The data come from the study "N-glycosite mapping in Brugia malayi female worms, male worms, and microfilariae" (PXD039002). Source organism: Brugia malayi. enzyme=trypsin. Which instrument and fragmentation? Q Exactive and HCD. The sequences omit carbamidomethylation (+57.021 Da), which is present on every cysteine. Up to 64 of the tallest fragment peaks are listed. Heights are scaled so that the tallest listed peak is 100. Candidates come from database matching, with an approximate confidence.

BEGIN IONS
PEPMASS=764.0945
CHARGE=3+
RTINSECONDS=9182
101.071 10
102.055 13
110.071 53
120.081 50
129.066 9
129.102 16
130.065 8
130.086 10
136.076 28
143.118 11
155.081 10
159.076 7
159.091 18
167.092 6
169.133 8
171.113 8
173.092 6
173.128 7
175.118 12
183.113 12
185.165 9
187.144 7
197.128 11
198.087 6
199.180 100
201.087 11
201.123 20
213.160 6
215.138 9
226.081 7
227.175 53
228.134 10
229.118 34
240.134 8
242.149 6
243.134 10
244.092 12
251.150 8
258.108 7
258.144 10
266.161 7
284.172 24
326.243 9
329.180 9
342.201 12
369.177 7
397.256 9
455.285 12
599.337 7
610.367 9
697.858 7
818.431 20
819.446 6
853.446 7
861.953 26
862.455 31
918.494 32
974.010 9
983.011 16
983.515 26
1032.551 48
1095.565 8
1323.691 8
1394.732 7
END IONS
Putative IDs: {"LIVELSGLAAEVDQELNVIHK": 0.99}
Monoisotopic mass: 2289.2580 Da
Intensity explained: 79%
Protein match: U4/U6 small nuclear ribonucleoprotein Prp31 (bma-prp-31, A0A0K0IZP0)
Location: 87-107
Protein's organism: Brugia malayi
Neutral mass: 2289.262 Da
Fragment ions: imm. Q (101.071); imm. E (102.055); imm. H (110.071); y1-H2O (129.102); y1-NH3 (130.086); int GL-CO (143.118); int GL (171.113); int AE-CO (173.092); int LS-CO (173.128); int LS-H2O (183.113); int IV-CO (185.165); a2 (199.180); int AE (201.087); int LS (201.123); int IV (213.160); int EL-CO (215.138); b2 (227.175); int LN (228.134); int VE (229.118); int LSG-H2O (240.134); int GLA (242.149); int EL (243.134); int DQ (244.092); int IH (251.150); int QE (258.108); int LSG (258.144); y2-H2O (266.161); y2 (284.172); b3 (326.243); int SGLA (329.180); int IVE (342.201); y3 (397.256); b4 (455.285); y5 (610.367); y12^2 (697.858); y15^2 (818.431); y16-NH3^2 (853.446); y16^2 (861.953); y16^2 13C (862.455); y17^2 (918.494); y18-H2O^2 (974.010); y18^2 (983.011); y18^2 13C (983.515); y19^2 (1032.551); y9 (1095.565); y11 (1323.691); y12 (1394.732)